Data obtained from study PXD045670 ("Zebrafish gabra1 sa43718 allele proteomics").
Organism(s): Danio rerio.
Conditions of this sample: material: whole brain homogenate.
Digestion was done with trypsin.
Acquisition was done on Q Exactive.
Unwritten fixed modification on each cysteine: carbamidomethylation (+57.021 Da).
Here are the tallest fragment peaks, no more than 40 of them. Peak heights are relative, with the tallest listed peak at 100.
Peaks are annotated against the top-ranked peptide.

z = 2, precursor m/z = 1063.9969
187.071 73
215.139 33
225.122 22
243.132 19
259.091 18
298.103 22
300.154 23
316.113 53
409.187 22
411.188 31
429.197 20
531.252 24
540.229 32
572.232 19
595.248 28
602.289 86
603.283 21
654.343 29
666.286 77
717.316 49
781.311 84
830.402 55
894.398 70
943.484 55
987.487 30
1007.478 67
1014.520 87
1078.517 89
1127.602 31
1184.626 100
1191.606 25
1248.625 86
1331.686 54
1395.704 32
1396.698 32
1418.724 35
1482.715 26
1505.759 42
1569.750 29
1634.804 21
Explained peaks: y3 +SM(+15.99)R = 409.187, y5 +GE = 595.248, y6 +A = 666.286, y7 +D = 781.311, y8 +L = 894.398, y9 +L = 1007.478, y10 +A = 1078.517, y11 +L = 1191.606, y12 +G = 1248.625, y13 +F = 1395.704, y14 +S = 1482.715, y15 +S = 1569.750, b2 +EL = 243.132, b3 +G = 300.154, b4 +E = 429.197, y6-CH4SO = 602.289, y7-CH4SO = 717.316, y8-CH4SO = 830.402, y9-CH4SO = 943.484, y10-CH4SO = 1014.520, y10-NH3++ = 531.252, y11-CH4SO = 1127.602, y12-CH4SO = 1184.626, y13-CH4SO = 1331.686, y14-CH4SO = 1418.724, y15-CH4SO = 1505.759, y16-CH4SO = 1634.804, b2-H2O = 225.122, b4-H2O = 411.188, b5-H2O = 540.229, a2 = 215.139, int GE = 187.071, int EE = 259.091, int GEE-H2O = 298.103, int GEE = 316.113, y13 isotope = 1396.698
Likeliest peptide: ELGEESSFGLALLDAGESM(+15.99)R
Estimated confidence: 0.99
Modifications: oxidation on M19; Elemental formula: C89H143N23O35S; Error: -2.1 ppm; Matched intensity: 94%; Bonds covered: 15 of 19; Observed mass: 2125.979 Da